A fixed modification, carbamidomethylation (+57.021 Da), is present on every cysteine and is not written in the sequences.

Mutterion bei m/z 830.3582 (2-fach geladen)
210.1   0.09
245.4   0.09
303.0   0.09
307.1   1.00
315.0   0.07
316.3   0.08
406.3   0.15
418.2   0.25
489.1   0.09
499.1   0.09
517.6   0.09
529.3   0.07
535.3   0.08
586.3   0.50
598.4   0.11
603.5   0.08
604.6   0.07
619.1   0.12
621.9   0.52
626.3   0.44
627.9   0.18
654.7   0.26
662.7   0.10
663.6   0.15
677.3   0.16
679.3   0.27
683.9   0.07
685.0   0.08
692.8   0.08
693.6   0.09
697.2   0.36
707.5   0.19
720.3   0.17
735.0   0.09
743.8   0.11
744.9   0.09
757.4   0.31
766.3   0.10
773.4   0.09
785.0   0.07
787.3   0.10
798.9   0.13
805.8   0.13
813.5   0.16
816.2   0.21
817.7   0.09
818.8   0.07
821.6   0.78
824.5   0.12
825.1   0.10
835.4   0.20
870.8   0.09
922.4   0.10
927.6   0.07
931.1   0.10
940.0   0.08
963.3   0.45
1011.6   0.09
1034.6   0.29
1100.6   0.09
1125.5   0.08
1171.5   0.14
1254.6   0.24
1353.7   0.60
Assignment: (ac)-MEDAHAKDANEVCK
Match probability: 0.99
Modified residues: acetylation on the N-terminus; Intensity explained: 65%; Cleavages seen: 13 of 13; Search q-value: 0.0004; Measured neutral mass: 1658.702 Da
Peak assignments: b(2) (303.0), y(2) (307.1), y(3) (406.3), b(3) (418.2), b(4) (489.1), y(4) (535.3), y(10)++ (586.3), a(5) (598.4), y(11)++ (621.9), b(5) (626.3), b(11)++ (627.9), b(6)-H2O or y(12)++ (679.3), b(6) (697.2), y(6) (720.3), y(13)++ (743.8), b(13)++ (757.4), prec-H2O++ (821.6), y(7) (835.4), b(8)-H2O (922.4), y(8) (963.3), b(9) (1011.6), y(9) (1034.6), b(10) (1125.5), y(10) (1171.5), b(11) (1254.6), b(12) (1353.7)

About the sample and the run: The sample under study is from Caenorhabditis elegans. Sample details: strain: N2; genotype: wild type; material: whole worms; time: young adult; extract: amyloid enrichment (water-recovered, NaCl-precipitated insoluble fraction). The protease used was trypsin. Spectra were acquired by HCD fragmentation; the instrument was Orbitrap Fusion Lumos. Fragments were measured at unit resolution, so match them within 0.5 m/z.